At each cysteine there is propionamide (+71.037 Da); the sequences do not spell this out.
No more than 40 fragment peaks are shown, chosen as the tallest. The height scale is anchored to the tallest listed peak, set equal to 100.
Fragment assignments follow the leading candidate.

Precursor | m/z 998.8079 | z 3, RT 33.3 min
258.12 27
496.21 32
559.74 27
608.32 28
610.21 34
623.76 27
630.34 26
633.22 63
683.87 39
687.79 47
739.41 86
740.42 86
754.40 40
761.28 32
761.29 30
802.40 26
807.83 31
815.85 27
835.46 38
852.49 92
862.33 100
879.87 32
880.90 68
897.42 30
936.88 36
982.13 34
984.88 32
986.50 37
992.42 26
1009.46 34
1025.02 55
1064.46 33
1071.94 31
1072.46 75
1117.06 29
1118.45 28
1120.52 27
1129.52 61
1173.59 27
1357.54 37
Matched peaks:
496.21,b4-NH3
559.74,y9²⁺
608.32,b5-H2O
623.76,y10²⁺
633.22,y5
687.79,y11²⁺
739.41,b6
761.29,y6
815.85,y13²⁺
835.46,b7-NH3
852.49,b7
862.33,y7
879.87,y14²⁺
1071.94,y17²⁺
1118.45,y9
1357.54,y11-NH3
Top hit: QQQQLLIQQQQQQQQQQTQQN(+0.98)HM(+15.99)S
Certainty: 0.60
Also possible: QQQQLLIQQQQQQQQQQTQQ(+0.98)NHM(+15.99)S, probability 0.20
Taxon: Homo sapiens
Observed mass: 2993.402 Da

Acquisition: The sample was taken from Homo sapiens. Sample details: material: cerebral cortex; clinical group: chronic traumatic encephalopathy; extract: sarkosyl-insoluble fraction. The protein sample was treated with trypsin for digestion. Spectrometer: timsTOF Pro.